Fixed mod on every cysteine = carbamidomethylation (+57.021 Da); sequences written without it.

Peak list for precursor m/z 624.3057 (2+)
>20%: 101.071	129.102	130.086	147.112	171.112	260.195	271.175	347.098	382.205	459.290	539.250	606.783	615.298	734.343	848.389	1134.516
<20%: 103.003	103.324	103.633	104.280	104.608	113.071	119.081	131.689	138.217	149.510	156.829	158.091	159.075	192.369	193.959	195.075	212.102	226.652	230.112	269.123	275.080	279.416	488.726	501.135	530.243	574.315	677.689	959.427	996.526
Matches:
1. LGTQNCDAQLK (0.99)
Modifications: only the fixed ones; Precursor error: -0.6 ppm; Matched intensity: 74%; Bonds covered: 9 of 10; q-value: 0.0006; Observed mass: 1246.597 Da; Order taken from the database: A8-Q9
Matched peaks: 848.389 [y7]; 147.112 [y1]; 615.298 [prec-H2O++]; 734.343 [y6]; 129.102 [y1-H2O]; 130.086 [y1-NH3]; 459.290 [y4]; 101.071 [imm Q]; 260.195 [y2]; 171.112 [b2]; 347.098 [internal CDA]; 382.205 [b4-H2O]; 1134.516 [y10]; 539.250 [y9++]; 275.080 [internal NC]; 159.075 [internal GT]; 230.112 [internal TQ]; 488.726 [y8++]; 959.427 [y8-NH3]; 574.315 [y5]; 530.243 [y9-H2O++]; 212.102 [internal TQ-H2O]

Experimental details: Taxon: Brugia malayi. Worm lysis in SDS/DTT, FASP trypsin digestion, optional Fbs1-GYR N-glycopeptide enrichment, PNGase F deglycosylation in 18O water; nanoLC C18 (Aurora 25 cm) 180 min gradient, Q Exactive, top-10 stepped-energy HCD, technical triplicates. Conditions of this sample: material: whole worms; time: adult female; treatment: PNGase F deglycosylation in 18O water; extract: total tryptic peptides (no enrichment). The peptides result from digestion with trypsin. Peptides were fragmented with HCD and the spectra were recorded on Q Exactive.